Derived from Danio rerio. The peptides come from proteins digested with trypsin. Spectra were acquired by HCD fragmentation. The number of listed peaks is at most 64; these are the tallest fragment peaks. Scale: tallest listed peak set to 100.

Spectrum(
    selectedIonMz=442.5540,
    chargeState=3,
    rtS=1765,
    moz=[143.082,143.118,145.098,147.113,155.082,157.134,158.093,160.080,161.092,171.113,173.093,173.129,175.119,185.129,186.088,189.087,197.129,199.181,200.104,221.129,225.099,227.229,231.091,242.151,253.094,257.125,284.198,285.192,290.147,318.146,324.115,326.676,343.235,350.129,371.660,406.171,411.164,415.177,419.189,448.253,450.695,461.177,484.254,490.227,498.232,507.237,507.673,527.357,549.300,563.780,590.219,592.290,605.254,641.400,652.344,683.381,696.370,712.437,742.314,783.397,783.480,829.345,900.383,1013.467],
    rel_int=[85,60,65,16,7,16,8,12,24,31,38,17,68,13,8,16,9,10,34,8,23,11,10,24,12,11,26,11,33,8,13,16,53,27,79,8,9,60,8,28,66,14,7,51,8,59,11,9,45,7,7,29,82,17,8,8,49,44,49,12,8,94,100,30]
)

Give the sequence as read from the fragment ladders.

The 3+ precursor ion, m/z 442.5540, has neutral mass 1324.640 Da.

y ladder from the C-terminus, baseline water + proton = 19.018:
y1 175.119: +156.101 = R
y2 290.147: +115.028 = D
y3 419.189: +129.042 = E
y4 490.227: +71.038 = A
y5 605.254: +115.027 = D
y6 742.314: +137.060 = H
y7 829.345: +87.031 = S
y8 900.383: +71.038 = A
y9 1013.467: +113.084 = L/I
End of the y ladder to MH+: 312.18 = residues not identified by this step

Reading from the N-terminal end, the b series starts at a proton (1.007):
b2 143.082: +142.075 = a gap consistent with A + A
b3 200.104: +57.022 = G

Given the precursor mass, the b ion at 200.104 and the y ion at 1013.467 break bonds that are 113.08 apart: L/I

Putting the steps together: [142.075 Da]GLLASHDAEDR. This is not a full sequence. Each L may be isoleucine.

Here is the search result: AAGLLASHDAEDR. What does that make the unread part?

142.075: AA, 142.074 by calculation
Whole peptide: calculated 1324.637 Da, measured 1324.640.

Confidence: 0.99
Ion assignments: 900.383 (y(8)), 829.345 (y(7)), 143.082 (b(2)), 605.254 (y(5)), 371.660 (y(6)^2), 175.119 (y(1)), 450.695 (y(8)^2), 143.118 (int(GL-28)), 415.177 (y(7)^2), 507.237 (y(9)^2), 490.227 (y(4)), 742.314 (y(6)), 200.104 (b(3)), 290.147 (y(2)), 171.113 (int(GL)), 1013.467 (y(9)), 592.290 (y(11)^2), 284.198 (int(GLL)), 242.151 (int(AGL)), 225.099 (int(SH)), 157.134 (int(LA-28)), 185.129 (int(LA)), 253.094 (int(HD)), 411.164 (int(ASHD)), 419.189 (y(3)), 158.093 (y(1)-17), 498.232 (y(9)-18^2), 406.171 (y(7)-18^2), 563.780 (y(10)^2)
Probable second peptide in the scan: TAANALPVK, 2+, precursor 442.76. Ions: 147.113 (y(1)), 173.093 (b(2)), 343.235 (y(3)), 527.357 (y(5)), 641.400 (y(6)), 712.437 (y(7))